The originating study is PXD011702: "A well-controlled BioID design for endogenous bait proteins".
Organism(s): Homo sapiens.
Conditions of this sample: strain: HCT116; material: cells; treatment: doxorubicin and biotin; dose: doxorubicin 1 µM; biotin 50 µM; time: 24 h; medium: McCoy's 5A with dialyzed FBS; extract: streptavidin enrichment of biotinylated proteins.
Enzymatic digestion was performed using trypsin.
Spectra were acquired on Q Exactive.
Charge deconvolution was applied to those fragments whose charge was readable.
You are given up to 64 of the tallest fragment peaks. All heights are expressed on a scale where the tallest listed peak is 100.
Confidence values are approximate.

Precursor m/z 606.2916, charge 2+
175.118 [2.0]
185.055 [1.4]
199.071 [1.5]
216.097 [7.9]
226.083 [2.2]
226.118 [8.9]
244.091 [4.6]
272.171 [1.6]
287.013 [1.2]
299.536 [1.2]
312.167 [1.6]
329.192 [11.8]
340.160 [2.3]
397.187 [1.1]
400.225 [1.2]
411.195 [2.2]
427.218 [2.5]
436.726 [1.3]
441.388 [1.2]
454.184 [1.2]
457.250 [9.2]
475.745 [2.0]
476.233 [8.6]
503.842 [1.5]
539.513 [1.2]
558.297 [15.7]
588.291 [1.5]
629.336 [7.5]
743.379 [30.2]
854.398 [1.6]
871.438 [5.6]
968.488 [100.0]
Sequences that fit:
* NEPQNATGAPGR - 99%
Mods: none
Formula: C48H78N18O19
Calculated mass: 1210.5691 Da
Precursor mass error: -0.3 ppm
Matched intensity: 94%
Taxon: Homo sapiens
Neutral mass: 1210.569 Da
Residues whose order the peaks leave open: N1-E2, P10-G11
Explained peaks:
- y1, 175.118
- y3, 329.192
- y4, 400.225
- y5, 457.250
- y6, 558.297
- y7, 629.336
- y8, 743.379
- y9, 871.438
- y10, 968.488
- b2, 244.091
- y3-NH3, 312.167
- y9-NH3, 854.398
- y9-H2O++, 427.218
- y10-H2O++, 475.745
- y10-NH3++, 476.233
- b2-H2O, 226.083
- a2, 216.097
- int. PQ, 226.118
- int. PQN, 340.160
- int. PQNA, 411.195